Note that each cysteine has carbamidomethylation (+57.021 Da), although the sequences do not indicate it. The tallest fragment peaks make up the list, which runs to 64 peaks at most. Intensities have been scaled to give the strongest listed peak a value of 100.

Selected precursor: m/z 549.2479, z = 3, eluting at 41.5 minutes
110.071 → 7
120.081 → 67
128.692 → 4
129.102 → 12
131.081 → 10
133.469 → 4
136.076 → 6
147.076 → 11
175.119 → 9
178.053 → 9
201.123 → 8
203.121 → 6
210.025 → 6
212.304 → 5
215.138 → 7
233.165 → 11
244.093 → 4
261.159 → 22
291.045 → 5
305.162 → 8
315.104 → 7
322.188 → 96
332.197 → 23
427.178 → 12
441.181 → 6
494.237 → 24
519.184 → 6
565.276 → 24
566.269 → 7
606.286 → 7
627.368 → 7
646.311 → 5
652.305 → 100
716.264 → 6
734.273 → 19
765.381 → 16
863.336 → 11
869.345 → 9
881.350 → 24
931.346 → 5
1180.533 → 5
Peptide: CDKDGTGFISAGDFR (confidence 99%)
Mods: only the fixed ones
Molecular formula: C69H104N20O25S
Error: +1.0 ppm
Bond coverage: 8 of 14
Observed mass: 1644.722 Da
Residues the ladder does not order: C1-D4, G5-G7, G12-D13
Ion assignments:
- 652.31: y6
- 322.19: y2
- 120.08: immonium F
- 494.24: y4
- 565.28: y5
- 881.35: b8
- 261.16: internal FI
- 734.27: b7
- 765.38: y7
- 233.17: internal FI-CO
- 863.34: b8-H2O
- 175.12: y1
- 305.16: y2-NH3
- 201.12: internal IS
- 716.26: b7-H2O
- 441.18: b8 2+
- 519.18: b4
- 244.09: internal AGD

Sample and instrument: Protease: trypsin. These are HCD spectra acquired on Q Exactive.